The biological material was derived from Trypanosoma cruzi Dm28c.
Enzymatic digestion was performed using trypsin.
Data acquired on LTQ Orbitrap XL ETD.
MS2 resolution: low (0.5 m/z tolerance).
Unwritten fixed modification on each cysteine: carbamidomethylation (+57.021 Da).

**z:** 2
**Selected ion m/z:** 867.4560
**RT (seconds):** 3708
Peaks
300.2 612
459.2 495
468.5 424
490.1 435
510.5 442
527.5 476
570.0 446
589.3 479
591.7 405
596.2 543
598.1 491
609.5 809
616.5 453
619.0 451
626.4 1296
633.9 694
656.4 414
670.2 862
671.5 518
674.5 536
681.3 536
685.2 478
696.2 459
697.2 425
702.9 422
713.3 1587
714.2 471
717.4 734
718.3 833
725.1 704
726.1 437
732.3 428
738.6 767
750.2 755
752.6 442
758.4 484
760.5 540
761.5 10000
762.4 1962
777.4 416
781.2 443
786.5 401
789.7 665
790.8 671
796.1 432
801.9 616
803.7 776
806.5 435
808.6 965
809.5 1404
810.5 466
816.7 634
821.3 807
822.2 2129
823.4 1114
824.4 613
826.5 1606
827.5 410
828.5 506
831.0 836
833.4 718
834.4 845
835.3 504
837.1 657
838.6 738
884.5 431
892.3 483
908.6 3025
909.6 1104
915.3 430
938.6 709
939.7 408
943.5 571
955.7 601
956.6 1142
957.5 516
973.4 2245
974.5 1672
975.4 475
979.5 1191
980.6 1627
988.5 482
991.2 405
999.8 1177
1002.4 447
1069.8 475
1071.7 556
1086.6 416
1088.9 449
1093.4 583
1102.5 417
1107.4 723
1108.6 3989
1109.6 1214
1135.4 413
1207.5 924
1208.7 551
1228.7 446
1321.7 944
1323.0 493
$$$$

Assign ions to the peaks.
m/z 300.2: b3+
m/z 609.5: b6-NH3+
m/z 626.4: b6+
m/z 761.5: y7+
m/z 762.4: y7+ isotope
m/z 809.5: b8-NH3+
m/z 810.5: b8-NH3+ isotope
m/z 826.5: b8+
m/z 827.5: b8+ isotope
m/z 908.6: y8+
m/z 909.6: y8+ isotope
m/z 956.6: b9-NH3+
m/z 957.5: b9-NH3+ isotope
m/z 973.4: b9+
m/z 974.5: b9+ isotope
m/z 979.5: y9+
m/z 1108.6: y10+
m/z 1109.6: y10+ isotope
m/z 1207.5: y11+
m/z 1208.7: y11+ isotope
m/z 1321.7: y12+

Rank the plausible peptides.
DALLNVEAFPSSTITR
Confidence in the match: confident
Alternatives: none found

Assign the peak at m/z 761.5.
m/z 761.5, ion y7+, the last 7 residues (PSSTITR), charge 1+.

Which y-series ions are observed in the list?
y7, y8, y9, y10, y11 and y12.

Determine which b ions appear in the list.
b3, b6, b8 and b9.